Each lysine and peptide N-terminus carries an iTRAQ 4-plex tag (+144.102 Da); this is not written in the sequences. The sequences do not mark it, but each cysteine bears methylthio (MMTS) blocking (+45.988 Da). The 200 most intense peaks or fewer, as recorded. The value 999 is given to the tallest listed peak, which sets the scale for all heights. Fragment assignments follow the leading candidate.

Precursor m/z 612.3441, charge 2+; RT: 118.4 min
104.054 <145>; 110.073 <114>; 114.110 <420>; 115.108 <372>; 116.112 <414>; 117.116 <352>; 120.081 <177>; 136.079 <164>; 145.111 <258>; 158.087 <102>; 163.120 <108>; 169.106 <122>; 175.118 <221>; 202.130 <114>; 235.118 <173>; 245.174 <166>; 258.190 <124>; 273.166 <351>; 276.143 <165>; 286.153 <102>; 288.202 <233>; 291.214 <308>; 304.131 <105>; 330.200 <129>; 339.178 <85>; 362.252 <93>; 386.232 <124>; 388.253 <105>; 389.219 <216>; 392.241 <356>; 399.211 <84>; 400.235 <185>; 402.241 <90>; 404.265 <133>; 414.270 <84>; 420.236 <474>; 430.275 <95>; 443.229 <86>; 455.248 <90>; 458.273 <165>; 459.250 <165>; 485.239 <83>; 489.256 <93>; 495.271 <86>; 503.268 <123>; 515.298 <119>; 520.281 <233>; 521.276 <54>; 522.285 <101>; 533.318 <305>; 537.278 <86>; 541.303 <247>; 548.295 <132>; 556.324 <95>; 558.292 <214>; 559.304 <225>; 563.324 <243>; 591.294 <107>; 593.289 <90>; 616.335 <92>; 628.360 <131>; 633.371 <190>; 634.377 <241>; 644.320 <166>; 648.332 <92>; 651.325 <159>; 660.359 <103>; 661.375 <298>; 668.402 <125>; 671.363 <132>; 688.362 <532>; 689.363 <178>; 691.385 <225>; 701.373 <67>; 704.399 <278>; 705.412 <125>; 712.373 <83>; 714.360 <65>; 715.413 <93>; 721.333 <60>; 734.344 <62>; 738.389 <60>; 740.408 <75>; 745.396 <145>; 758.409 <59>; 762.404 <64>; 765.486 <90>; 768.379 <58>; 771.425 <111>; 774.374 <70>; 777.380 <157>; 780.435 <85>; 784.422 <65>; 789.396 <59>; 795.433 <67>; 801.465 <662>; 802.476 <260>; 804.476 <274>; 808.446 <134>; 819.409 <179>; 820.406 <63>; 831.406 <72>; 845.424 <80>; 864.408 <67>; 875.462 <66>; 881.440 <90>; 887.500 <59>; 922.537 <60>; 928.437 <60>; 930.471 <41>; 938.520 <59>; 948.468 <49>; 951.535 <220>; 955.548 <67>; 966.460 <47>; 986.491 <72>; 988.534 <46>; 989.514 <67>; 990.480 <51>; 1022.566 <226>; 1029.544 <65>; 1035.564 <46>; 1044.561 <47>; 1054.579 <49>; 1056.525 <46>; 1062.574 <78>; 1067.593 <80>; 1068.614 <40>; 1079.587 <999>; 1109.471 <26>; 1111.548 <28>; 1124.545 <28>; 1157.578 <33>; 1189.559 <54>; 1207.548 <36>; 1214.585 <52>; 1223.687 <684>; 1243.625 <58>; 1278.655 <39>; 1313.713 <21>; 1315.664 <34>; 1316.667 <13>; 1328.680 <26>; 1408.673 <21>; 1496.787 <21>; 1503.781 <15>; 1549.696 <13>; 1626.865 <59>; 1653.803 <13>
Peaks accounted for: 175.118 -> y1+; 563.324 -> y4+; 691.385 -> y5+; 804.476 -> y6+; 951.535 -> y7+; 1022.566 -> y8+; 202.130 -> b1+; 273.166 -> b2+; 420.236 -> b3+; 533.318 -> b4+; 661.375 -> b5+; 808.446 -> b6+; 286.153 -> y2-NH3+; 245.174 -> a2+; 392.241 -> a3+; 1223.687 -> parent+; 389.219 -> FLQ internal; 120.081 -> immonium F; 114.110 -> reporter; 115.108 -> reporter; 116.112 -> reporter; 117.116 -> reporter
Best match: GAFLQFLQR (prob. 99%)
Calculated monoisotopic mass: 1222.6944 Da | Mass error: -17.0 ppm | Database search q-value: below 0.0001 | From protein: UDP-N-acetylmuramate--L-alanine ligase (murC, B5ELC2) | Position in protein: 198-206 | Precursor neutral mass: 1222.674 Da | Residues whose order the peaks leave open: L7-Q8

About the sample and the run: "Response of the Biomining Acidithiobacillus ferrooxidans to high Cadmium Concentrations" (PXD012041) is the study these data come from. Species: Acidithiobacillus ferrooxidans ATCC 53993. Experimental condition: strain: ATCC 53993; material: cells; itraq mix: control (114), adapted to 100 mM CdSO4 (115), 60 min shock in 75 mM CdSO4 (116). Cleaved with trypsin. Recorded on TripleTOF 5600.